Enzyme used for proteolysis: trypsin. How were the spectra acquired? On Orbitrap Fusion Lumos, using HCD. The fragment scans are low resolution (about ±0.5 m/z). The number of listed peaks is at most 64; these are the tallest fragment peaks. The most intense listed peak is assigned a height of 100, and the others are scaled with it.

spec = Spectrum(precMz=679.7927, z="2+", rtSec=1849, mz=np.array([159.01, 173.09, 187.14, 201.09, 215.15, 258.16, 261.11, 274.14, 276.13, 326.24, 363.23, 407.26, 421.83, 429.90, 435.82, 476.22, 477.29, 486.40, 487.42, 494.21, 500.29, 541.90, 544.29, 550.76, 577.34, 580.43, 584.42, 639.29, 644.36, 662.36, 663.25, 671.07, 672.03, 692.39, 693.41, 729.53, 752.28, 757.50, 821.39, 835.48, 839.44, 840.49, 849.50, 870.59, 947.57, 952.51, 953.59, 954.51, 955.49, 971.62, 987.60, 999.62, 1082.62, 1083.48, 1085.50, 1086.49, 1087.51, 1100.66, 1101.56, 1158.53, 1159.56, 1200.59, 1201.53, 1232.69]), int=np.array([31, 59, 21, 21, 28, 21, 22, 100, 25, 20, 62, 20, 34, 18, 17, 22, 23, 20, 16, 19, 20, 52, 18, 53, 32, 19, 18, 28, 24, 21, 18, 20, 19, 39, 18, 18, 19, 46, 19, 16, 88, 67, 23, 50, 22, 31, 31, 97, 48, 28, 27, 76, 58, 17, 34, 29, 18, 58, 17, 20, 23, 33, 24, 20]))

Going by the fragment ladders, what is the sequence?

The precursor has m/z 679.7927 and charge 2+, which gives a neutral mass of 1357.571 Da.

Reading the y ions from the C-terminus, with water plus a proton (19.018) as the start:
y2 276.13: +257.11 = a gap (could be A + W, or E + K/Q, or R + T, in either order)
y3 363.23: +87.10 = S
y4 476.22: +112.99 = L/I
y5 577.34: +101.12 = T
y6 692.39: +115.05 = D
y7 839.44: +147.05 = F
y8 954.51: +115.07 = D
y9 1085.50: +130.99 = M
y10 1200.59: +115.09 = D
Spacing between the final y ion and MH+: 157.99 = a gap (could be A + S, or G + T, in either order)

For the b series, read from the N-terminus and start from a proton (1.007):
b2 159.01: +158.00 = a gap (could be A + S, or G + T, in either order)
b3 274.14: +115.13 = D
b ion 1083.48: +809.34 = an open gap
MH+ minus water minus the last b ion: 257.09 = a gap (could be A + W, or E + K/Q, or R + T, in either order)

Together the steps give <gap 158.00>DMDFDTLS<gap 257.11>, with each open stretch written as its mass. L = Leu or Ile.

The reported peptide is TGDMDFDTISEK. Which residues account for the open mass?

TG weighs 158.069, for the gap of 158.00.
EK weighs 257.138, for the gap of 257.11.
The peptide's calculated mass is 1357.571 Da.

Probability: 99%
Peak identities:
- 159.01: b2
- 258.16: y2-H2O
- 274.14: b3
- 276.13: y2
- 363.23: y3
- 476.22: y4
- 577.34: y5
- 639.29: a6
- 671.07: precursor-H2O++
- 692.39: y6
- 693.41: y6 M+1
- 821.39: y7-H2O
- 839.44: y7
- 954.51: y8
- 955.49: y8 M+1
- 1083.48: b10
- 1085.50: y9
- 1086.49: y9 M+1
- 1200.59: y10
- 1201.53: y10 M+1